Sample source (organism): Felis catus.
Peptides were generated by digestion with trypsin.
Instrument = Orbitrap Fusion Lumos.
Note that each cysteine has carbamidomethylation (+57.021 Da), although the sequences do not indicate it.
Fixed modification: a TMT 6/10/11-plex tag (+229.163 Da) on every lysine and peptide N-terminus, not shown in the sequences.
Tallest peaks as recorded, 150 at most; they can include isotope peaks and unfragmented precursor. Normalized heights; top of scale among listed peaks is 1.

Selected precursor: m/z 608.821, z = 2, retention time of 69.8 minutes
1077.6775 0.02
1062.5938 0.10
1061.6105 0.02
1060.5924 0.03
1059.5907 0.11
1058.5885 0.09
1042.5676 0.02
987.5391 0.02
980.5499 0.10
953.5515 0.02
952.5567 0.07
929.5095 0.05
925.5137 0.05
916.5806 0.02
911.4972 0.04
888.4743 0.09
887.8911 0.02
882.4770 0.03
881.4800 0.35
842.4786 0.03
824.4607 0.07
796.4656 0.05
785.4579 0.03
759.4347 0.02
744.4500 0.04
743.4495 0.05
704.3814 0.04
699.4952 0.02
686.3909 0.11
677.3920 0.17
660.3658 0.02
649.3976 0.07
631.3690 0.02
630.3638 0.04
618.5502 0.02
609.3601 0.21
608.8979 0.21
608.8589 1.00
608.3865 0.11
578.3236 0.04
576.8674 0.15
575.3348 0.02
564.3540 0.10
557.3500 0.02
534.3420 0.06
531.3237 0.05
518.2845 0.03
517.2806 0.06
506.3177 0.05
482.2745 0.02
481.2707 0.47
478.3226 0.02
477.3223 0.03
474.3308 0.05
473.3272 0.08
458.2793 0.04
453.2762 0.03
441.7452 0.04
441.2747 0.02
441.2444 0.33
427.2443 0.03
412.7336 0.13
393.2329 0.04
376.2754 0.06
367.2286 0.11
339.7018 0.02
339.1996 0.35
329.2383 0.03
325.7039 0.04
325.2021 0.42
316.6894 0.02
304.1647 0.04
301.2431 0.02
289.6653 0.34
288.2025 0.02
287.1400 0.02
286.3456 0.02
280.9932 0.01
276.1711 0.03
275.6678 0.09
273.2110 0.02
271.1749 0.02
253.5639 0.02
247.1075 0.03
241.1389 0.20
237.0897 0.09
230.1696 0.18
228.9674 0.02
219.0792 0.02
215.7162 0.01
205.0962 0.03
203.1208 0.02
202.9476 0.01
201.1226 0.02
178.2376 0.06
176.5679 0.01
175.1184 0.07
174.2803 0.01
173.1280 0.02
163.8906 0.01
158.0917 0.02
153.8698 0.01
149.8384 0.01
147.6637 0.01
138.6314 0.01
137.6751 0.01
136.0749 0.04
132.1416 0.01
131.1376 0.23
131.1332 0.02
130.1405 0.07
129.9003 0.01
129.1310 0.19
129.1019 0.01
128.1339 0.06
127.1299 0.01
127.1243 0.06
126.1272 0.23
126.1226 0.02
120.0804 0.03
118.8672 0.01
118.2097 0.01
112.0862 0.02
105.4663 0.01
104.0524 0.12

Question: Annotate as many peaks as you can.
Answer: 237.0897 is y2 +MS; 367.2286 is b1 +H; 481.2707 is b2 +N; 578.3236 is b3 +P; 677.3920 is b4 +V; 339.1996 is b4(2+); 824.4607 is b5 +F; 412.7336 is b5(2+); 881.4800 is b6 +G; 441.2444 is b6(2+); 980.5499 is b7 +V; 219.0792 is y2-H2O; 660.3658 is b4-NH3; 453.2762 is a2; 649.3976 is a4; 796.4656 is a5; 952.5567 is a7; 304.1647 is internal VFG; 104.0524 is imm(M); 120.0804 is imm(F); 230.1696 is intact tag; 126.1226 is tag reporter; 126.1272 is tag reporter; 127.1243 is tag reporter; 127.1299 is tag reporter; 128.1339 is tag reporter; 129.1310 is tag reporter; 130.1405 is tag reporter; 131.1332 is tag reporter; 131.1376 is tag reporter; 132.1416 is tag reporter+i; 339.7018 is b4(2+)+i; 441.7452 is b6(2+)+i; 482.2745 is b2+i; 882.4770 is b6+i; 953.5515 is a7+i

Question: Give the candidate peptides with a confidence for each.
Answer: HNPVFGVMS (prob. 0.99)
Likely interfering peptide: VEVEVGSLR [z=2] - 175.1184 is y1; 288.2025 is y2; 458.2793 is b2; 531.3237 is y5; 557.3500 is b3; 686.3909 is b4; 759.4347 is y7; 785.4579 is b5; 842.4786 is b6; 888.4743 is y8; 929.5095 is b7